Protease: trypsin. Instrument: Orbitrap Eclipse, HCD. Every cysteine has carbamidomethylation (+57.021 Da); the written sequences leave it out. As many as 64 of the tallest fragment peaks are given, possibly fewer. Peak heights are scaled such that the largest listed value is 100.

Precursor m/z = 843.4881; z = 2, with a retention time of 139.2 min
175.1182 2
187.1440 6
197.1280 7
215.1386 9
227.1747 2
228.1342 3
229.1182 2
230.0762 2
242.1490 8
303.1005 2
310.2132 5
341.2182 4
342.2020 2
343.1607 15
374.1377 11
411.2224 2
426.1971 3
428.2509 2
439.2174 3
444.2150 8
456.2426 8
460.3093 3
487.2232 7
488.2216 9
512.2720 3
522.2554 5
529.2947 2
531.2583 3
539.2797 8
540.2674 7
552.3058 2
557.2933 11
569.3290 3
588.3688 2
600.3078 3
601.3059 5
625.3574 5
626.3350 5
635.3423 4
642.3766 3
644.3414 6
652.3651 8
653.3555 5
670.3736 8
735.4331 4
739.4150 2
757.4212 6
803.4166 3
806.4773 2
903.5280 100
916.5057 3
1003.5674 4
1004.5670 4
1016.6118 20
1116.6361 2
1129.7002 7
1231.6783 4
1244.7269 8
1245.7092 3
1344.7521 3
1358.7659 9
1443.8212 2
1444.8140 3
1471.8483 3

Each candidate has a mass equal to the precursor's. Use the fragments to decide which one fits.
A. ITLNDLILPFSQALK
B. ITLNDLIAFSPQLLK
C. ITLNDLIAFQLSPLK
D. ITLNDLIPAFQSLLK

(D)
Matched fragment ions of the b and y series: 9 for A, 9 for B, 9 for C and 13 for D.

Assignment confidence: probable, 90%
Fragment ions:
460.3093	y4
588.3688	y5
735.4331	y6
806.4773	y7
903.5280	y8
1016.6118	y9
1129.7002	y10
1244.7269	y11
1358.7659	y12
1471.8483	y13
215.1386	b2
557.2933	b5
670.3736	b6
197.1280	b2-H2O
310.2132	b3-H2O
539.2797	b5-H2O
540.2674	b5-NH3
652.3651	b6-H2O
653.3555	b6-NH3
187.1440	a2
529.2947	a5
642.3766	a6
227.1747	internal-LI
228.1342	internal-LN
229.1182	internal-DL
230.0762	internal-ND
342.2020	internal-DLI
343.1607	internal-LND
456.2426	internal-LNDL
531.2583	internal-PAFQS
644.3414	internal-PAFQSL
Likely interfering peptide: IQVIDISMILAEAIR, 2+, precursor 842.99. Ions: y1 175.1182, b2 242.1490, b3 341.2182, b5 569.3290, y10 1116.6361, y12 1344.7521, y13 1443.8212